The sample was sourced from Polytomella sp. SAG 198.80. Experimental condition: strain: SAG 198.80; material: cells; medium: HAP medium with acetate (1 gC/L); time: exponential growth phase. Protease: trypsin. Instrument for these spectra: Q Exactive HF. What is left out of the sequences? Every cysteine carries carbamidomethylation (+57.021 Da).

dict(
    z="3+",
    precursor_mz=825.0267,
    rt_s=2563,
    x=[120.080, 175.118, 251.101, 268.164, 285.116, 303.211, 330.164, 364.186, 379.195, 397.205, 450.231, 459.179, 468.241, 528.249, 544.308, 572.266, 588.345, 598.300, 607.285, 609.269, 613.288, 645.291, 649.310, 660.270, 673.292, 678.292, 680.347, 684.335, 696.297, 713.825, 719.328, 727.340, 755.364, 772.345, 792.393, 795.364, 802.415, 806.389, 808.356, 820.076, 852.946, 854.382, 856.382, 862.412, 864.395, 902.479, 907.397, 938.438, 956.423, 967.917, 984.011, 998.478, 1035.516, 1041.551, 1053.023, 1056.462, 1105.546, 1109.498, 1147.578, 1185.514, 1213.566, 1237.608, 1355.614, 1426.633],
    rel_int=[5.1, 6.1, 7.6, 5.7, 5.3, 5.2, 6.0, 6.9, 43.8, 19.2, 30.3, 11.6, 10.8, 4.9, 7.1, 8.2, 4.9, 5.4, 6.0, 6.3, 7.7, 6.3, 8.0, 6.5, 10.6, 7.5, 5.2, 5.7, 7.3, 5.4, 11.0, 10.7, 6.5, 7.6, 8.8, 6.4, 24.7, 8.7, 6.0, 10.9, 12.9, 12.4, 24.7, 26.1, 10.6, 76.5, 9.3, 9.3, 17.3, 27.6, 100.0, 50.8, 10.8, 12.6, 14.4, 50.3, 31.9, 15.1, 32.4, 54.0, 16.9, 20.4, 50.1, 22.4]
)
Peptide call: (-17.03)-QAITAAGSGCM(+15.99)AGLEAEHFISSHE
Chance of being right: 0.99
Not ruled out: -
Formula: C103H157N29O38S2 | Monoisotopic mass: 2472.0686 Da | Error: -4.2 ppm | Backbone bonds with an ion: 11 of 23 | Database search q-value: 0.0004 | Observed mass: 2472.058 Da | Stretches of unproven order: Q1-T4, A6-M11, G13-L14, A16-E17, H23-E24
Peaks accounted for:
120.08 → imm F
268.16 → a3
285.12 → y2
379.20 → b4-H2O
397.21 → b4
450.23 → b5-H2O
459.18 → y4
468.24 → b5
572.27 → y5
713.83 → y13^2+
719.33 → y6
856.38 → y7
1056.46 → y9
1185.51 → y10
1355.61 → y12
1426.63 → y13